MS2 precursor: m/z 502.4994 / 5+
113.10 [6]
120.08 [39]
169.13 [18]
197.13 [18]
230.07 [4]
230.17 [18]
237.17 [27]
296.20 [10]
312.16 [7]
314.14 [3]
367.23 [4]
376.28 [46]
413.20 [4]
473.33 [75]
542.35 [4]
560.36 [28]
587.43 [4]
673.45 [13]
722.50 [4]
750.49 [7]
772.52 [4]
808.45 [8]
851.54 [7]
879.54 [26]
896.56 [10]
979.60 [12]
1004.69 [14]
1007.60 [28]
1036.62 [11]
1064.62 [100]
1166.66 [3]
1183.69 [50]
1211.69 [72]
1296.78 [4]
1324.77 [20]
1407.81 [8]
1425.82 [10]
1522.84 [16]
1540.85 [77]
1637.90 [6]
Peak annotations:
376.28  y1 +K[TMT6plex]
473.33  y2 +P
237.17  y2^2
560.36  y3 +S
673.45  y4 +L
772.52  y5 +V
587.43  b1 +[TMT6plex]-K[TMT6plex]
750.49  b2 +Y
879.54  b3 +E
1007.60  b4 +Q
1064.62  b5 +G
1211.69  b6 +F
1324.77  b7 +I
1425.82  b8 +T
1540.85  b9 +D
1637.90  b10 +P
542.35  y3-18
1407.81  b8-18
1522.84  b9-18
722.50  a2
851.54  a3
979.60  a4
1036.62  a5
1183.69  a6
1296.78  a7
169.13  internal PV-28
197.13  internal PV
296.20  internal PVV
312.16  internal DPV
314.14  internal TDP
413.20  internal TDPV
120.08  F immonium
230.17  intact tag
Best hit: [TMT6plex]-K[TMT6plex]YEQGFITDPVVLSPK[TMT6plex]
How sure: very strong, 99%
Mods: a TMT 6/10/11-plex tag on the N-terminus, a TMT 6/10/11-plex tag on K1 and a TMT 6/10/11-plex tag on K16; Calculated mass: 2507.4608 Da; Precursor error: -0.1 ppm; Bonds covered: 15 of 15; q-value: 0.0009; Organism: Homo sapiens; Neutral mass: 2507.461 Da; Stretches of unproven order: none

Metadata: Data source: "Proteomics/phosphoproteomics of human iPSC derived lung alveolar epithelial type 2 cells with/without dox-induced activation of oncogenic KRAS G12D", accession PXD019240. The sample was taken from Homo sapiens. The digest was prepared with trypsin. The spectra were recorded on Q Exactive HF-X. Where isotope peaks gave a fragment's charge, it was converted to its singly charged m/z.